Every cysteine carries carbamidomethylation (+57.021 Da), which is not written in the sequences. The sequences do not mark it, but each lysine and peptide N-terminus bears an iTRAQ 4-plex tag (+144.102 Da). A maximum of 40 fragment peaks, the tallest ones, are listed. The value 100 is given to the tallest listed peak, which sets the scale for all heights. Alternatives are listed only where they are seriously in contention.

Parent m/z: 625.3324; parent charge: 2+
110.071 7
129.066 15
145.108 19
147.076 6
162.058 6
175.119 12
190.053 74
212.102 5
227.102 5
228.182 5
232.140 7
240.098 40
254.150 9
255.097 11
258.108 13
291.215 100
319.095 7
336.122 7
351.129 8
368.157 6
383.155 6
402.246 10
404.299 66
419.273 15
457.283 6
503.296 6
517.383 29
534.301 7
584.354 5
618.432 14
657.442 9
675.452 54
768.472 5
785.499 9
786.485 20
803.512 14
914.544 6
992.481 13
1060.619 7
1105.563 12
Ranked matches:
#1 IASQMITEGR - 0.90
Modified residues: only the fixed ones; Elemental formula: C49[13C]3H92N15[15N]O17S; Calculated mass: 1248.6618 Da; Precursor mass error: -9.2 ppm; Bonds covered: 3 of 9; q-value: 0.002; Species: Mus musculus
Fragment assignments: 145.108: cleaved tag | 175.119: y(1) | 232.140: y(2) | 992.481: y(9)

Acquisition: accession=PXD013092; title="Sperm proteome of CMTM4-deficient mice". The sample comes from Mus musculus. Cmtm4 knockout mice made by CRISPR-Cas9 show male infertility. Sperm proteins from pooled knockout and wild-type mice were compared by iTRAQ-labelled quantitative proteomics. Sample conditions: material: sperm; itraq mix: Cmtm4 knockout and wild type. The digest was prepared with trypsin. MS instrument: Q Exactive.